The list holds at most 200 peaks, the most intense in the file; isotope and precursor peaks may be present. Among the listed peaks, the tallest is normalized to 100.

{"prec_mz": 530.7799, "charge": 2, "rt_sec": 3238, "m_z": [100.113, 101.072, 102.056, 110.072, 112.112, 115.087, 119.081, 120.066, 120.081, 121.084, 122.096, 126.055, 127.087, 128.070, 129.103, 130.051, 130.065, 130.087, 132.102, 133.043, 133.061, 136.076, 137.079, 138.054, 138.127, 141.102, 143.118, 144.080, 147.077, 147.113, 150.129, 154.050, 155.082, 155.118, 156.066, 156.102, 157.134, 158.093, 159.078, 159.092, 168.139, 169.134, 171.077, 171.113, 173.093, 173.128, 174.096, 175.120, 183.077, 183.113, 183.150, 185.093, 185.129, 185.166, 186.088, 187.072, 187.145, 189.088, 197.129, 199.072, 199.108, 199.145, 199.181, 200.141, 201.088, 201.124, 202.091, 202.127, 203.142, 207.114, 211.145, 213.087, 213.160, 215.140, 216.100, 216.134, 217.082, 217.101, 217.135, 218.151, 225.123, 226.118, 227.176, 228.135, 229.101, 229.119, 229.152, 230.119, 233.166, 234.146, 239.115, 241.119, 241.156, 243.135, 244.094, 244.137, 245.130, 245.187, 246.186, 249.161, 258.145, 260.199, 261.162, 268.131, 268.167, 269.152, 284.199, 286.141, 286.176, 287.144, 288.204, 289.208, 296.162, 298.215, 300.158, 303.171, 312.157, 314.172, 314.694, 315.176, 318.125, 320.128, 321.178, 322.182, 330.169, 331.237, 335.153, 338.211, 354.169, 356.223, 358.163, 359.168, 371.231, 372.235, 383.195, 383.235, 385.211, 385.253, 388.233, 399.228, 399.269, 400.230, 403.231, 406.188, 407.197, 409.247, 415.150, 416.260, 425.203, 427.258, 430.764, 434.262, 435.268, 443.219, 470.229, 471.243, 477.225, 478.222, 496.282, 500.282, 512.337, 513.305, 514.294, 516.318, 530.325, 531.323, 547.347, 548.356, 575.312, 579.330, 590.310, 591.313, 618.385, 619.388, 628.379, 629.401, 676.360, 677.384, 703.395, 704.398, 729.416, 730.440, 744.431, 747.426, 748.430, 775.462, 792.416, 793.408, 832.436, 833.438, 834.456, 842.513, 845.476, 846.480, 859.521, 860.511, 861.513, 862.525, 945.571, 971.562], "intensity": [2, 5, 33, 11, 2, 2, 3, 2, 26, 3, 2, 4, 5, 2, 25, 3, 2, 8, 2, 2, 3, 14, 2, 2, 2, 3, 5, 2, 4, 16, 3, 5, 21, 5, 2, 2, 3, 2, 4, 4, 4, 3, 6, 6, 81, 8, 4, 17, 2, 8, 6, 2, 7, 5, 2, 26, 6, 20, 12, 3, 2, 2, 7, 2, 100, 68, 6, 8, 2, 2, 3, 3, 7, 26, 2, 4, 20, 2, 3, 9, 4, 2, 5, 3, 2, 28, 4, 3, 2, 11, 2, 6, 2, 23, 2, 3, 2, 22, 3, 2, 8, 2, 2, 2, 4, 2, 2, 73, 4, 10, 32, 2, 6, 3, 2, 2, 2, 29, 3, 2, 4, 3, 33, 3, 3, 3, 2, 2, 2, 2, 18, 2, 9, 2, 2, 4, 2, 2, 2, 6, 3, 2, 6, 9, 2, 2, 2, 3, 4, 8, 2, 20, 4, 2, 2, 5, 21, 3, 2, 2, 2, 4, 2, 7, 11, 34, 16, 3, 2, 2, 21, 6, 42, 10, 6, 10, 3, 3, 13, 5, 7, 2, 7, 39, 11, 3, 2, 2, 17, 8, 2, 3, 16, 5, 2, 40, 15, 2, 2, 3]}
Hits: {"DIELLAAC[+57.0215]R": "good"}
PTMs: carbamidomethylation on C8
Chemical formula: C44H77N13O15S
Monoisotopic mass: 1059.5383 Da
Error: +6.6 ppm
Matched intensity: 18%
Cleavages seen: 7 of 8
From protein: Unconventional myosin-VI (MYO6, Q9UM54)
Cleavage: one end was not made by the enzyme
Residues whose order the peaks leave open: D1-I2
Fragment annotation:
- E immonium, 102.06
- C(cam) immonium, 133.04
- y1-NH3, 158.09
- y1, 175.12
- a2, 201.12
- a2 isotope, 202.13
- b2, 229.12
- y4++, 239.12
- y2-NH3, 318.13
- a3, 330.17
- y2, 335.15
- b3, 358.16
- b3 isotope, 359.17
- y3, 406.19
- b4, 471.24
- y4, 477.23
- y5, 590.31
- y5 isotope, 591.31
- y6, 703.40
- y6 isotope, 704.40
- y7, 832.44
- y7 isotope, 833.44

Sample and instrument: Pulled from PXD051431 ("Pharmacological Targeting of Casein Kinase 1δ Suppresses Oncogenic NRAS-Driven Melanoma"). Taxonomy: Homo sapiens. Experimental condition: strain: SK-MEL-103; material: cells; treatment: bait: FLAG-S-NRAS Q61R; extract: tandem affinity purification (anti-FLAG then S-protein). Digestion: trypsin. Spectra were acquired by HCD fragmentation; the instrument was Q Exactive.